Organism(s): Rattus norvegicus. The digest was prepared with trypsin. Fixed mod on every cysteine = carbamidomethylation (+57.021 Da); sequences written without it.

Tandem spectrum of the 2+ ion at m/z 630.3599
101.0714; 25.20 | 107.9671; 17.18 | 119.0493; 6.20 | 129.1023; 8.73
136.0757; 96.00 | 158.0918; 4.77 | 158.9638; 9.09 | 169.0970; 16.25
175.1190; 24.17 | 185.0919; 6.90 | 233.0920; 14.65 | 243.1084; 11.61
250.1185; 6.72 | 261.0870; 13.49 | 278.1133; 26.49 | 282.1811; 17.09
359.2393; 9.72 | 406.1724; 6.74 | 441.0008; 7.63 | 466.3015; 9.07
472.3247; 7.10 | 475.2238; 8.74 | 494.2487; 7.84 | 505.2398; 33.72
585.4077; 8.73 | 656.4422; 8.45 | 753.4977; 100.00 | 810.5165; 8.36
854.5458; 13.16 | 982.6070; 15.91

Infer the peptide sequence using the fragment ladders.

Neutral precursor mass: 1258.705 Da, from m/z 630.3599 at charge 2+.

y ions, from the C-terminus, starting at water plus a proton (19.018):
y1 175.1190: +156.1012 = R
y3 359.2393: +184.1203 = a gap, perhaps A + L/I
y4 472.3247: +113.0854 = L/I
y5 585.4077: +113.0830 = L/I
y6 656.4422: +71.0345 = A
y7 753.4977: +97.0555 = P
y8 854.5458: +101.0481 = T
y9 982.6070: +128.0612 = Q
From the final y ion to the whole peptide (MH+): 277.11 = a gap, perhaps N + Y

Start at 1.007 (a proton) and follow the b series from the N-terminus:
b2 278.1133: +277.1060 = a gap, perhaps N + Y
b3 406.1724: +128.0591 = Q

Partial sequence: <277.1060>QTPALL<184.1203>R. Leu and Ile weigh the same, so both are written L.

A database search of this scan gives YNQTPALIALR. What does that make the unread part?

277.1060 Da is YN, whose residues add up to 277.106.
184.1203 Da is AL, whose residues add up to 184.121.
Whole peptide: calculated 1258.703 Da, measured 1258.705.

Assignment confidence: 99%
What each peak is:
753.4977 y_7
136.0757 Y immonium
278.1133 b_2
101.0714 Q immonium
175.1190 y_1
282.1811 internal PAL
169.0970 internal PA
982.6070 y_9
261.0870 b_2-NH3
854.5458 y_8
243.1084 internal NQ
359.2393 y_3
466.3015 internal PALIA
585.4077 y_5
656.4422 y_6
472.3247 y_4
406.1724 b_3
250.1185 a_2
158.0918 y_1-NH3